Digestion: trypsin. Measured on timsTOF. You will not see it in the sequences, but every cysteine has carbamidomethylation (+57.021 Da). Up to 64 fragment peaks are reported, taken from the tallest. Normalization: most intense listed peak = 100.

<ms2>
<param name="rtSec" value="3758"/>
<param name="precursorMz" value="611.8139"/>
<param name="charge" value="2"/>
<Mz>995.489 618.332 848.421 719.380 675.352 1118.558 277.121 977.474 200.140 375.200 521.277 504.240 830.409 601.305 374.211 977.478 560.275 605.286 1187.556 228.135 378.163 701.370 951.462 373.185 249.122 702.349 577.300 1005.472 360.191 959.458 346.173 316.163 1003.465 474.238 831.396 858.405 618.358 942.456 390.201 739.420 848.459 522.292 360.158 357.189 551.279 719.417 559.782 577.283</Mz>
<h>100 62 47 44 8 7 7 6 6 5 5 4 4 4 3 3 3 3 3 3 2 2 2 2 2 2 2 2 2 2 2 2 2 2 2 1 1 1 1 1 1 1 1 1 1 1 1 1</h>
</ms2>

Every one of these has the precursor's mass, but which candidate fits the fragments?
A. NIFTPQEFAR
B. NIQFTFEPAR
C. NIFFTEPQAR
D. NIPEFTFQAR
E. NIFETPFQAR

Pick E, NIFETPFQAR. Looking at matched b and y ions, we get 7 for A, 3 for B, 7 for C, 7 for D and 13 for E.

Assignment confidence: 0.99
Fragment ions:
200.140  a2
228.135  b2
346.173  int TPF
357.189  b3-H2O
360.191  y6^2
373.185  int PFQ
374.211  y3
375.200  b3
378.163  int FET
390.201  int IFE
504.240  b4
521.277  y4
601.305  y5-NH3
605.286  b5
618.332  y5
701.370  y6-H2O
702.349  b6
719.380  y6
830.409  y7-H2O
831.396  b7-H2O
848.421  y7
959.458  b8-H2O
977.474  b8
977.478  y8-H2O
995.489  y8